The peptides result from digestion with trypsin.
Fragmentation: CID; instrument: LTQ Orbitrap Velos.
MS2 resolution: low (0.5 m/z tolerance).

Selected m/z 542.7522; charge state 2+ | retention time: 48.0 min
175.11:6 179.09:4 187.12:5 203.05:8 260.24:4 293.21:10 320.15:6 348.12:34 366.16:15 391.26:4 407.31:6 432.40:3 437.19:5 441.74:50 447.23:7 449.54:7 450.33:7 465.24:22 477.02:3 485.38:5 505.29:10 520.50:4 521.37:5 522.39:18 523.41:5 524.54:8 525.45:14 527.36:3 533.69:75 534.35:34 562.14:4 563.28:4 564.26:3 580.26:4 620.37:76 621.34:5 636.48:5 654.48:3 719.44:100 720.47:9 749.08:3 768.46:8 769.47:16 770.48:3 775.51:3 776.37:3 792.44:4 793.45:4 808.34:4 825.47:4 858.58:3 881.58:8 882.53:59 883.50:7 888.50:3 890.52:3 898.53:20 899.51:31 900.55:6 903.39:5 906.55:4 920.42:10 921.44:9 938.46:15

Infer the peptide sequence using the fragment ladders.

The precursor's neutral mass is 1083.490 Da, given m/z 542.7522 and charge 2+.

y series read C-terminus first; origin at water plus a proton (19.018):
y2 260.24: +241.22 = a mass that would fit K/Q + L/I
y3 391.26: +131.02 = M
y4 505.29: +114.03 = N
y5 620.37: +115.08 = D
y6 719.44: +99.07 = V
y7 882.53: +163.09 = Y
Intact peptide (MH+) less the final y ion: 201.97 = a mass that would fit A + M, or C + V, or D + S, or T + T

b ions: N-terminus first, starting mass one proton (1.007):
b2 203.05: +202.04 = a mass that would fit A + M, or C + V, or D + S, or T + T
b3 366.16: +163.11 = Y
b4 465.24: +99.08 = V
b5 580.26: +115.02 = D
b7 825.47: +245.21 = a mass that would fit M + N
b8 938.46: +112.99 = L/I
Gap between the last b ion and the whole peptide (MH+, less water): 128.03 = K/Q

So far the sequence reads <gap 202.04>YVDNML(K/Q), with masses in place of the unread parts. L stands for leucine or isoleucine, which have the same mass.

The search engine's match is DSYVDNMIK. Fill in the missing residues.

202.04 = DS (calculated 202.059)
The peptide's calculated mass is 1083.491 Da.

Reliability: 99%
Peak assignments: y6 at 719.44; y5 at 620.37; p-H2O²⁺ at 533.69; y7 at 882.53; y7²⁺ at 441.74; b3-H2O at 348.12; b4 at 465.24; b8 at 938.46; b3 at 366.16; b8-H2O at 920.42; y4 at 505.29; y6 iso1 at 720.47; b2 at 203.05; y7 iso1 at 883.50; b4-H2O at 447.23; a2 at 175.11; y5 iso1 at 621.34; y8²⁺ at 485.38; b7 at 825.47; b5 at 580.26; b7-NH3 at 808.34; y2 at 260.24; y3 at 391.26